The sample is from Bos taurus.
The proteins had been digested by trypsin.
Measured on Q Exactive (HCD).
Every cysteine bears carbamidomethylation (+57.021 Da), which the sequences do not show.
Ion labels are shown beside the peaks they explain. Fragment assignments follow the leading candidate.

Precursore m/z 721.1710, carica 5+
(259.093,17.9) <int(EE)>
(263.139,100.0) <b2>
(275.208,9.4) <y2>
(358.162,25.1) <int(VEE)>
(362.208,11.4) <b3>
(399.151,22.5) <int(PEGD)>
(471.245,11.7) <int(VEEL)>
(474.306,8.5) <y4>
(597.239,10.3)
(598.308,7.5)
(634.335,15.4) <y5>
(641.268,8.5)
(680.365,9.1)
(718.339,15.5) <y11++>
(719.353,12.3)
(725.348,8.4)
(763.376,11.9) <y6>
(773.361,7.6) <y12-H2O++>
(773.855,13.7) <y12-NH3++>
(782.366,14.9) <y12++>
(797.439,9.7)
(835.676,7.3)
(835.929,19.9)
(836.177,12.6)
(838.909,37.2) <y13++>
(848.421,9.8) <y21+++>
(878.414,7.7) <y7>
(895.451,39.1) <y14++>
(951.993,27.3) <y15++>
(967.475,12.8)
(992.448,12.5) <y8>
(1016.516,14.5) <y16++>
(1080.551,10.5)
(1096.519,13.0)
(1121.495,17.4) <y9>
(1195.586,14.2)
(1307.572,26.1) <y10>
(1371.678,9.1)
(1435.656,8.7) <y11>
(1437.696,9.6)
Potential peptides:
#1 VYVEELKPTPEGDLEILLQKWENDECAQKK: 0.99
Mass error: +4.6 ppm
Share of listed intensity explained: 74%
Protein's organism: Bos taurus
Neutral mass: 3600.819 Da
Residues whose order the peaks leave open: V1-Y2, E4-T9, P10-L14, A27-Q28